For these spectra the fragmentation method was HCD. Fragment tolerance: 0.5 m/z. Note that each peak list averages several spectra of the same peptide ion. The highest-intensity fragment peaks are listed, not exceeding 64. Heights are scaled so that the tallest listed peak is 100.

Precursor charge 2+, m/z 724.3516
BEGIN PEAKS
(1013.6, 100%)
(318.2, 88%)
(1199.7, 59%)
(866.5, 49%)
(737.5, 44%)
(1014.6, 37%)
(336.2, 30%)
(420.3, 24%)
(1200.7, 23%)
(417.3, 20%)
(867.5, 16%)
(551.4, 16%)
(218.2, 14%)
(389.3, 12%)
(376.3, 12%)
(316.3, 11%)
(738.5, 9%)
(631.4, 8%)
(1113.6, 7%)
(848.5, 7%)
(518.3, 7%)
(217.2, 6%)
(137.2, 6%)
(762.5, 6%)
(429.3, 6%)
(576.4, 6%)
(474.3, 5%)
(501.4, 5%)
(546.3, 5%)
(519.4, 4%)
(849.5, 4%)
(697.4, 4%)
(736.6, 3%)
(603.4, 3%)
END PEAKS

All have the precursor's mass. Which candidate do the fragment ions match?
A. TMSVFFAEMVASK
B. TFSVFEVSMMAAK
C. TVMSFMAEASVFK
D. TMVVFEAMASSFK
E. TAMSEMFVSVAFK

Chosen: B (TFSVFEVSMMAAK).

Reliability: 99%
Fragment matches: 218.2: y2; 318.2: b3-H2O; 336.2: b3; 417.3: b4-H2O; 420.3: y4; 551.4: y5; 737.5: y7; 738.5: y7 isotope; 848.5: y8-H2O; 866.5: y8; 867.5: y8 isotope; 1013.6: y9; 1014.6: y9 isotope; 1199.7: y11; 1200.7: y11 isotope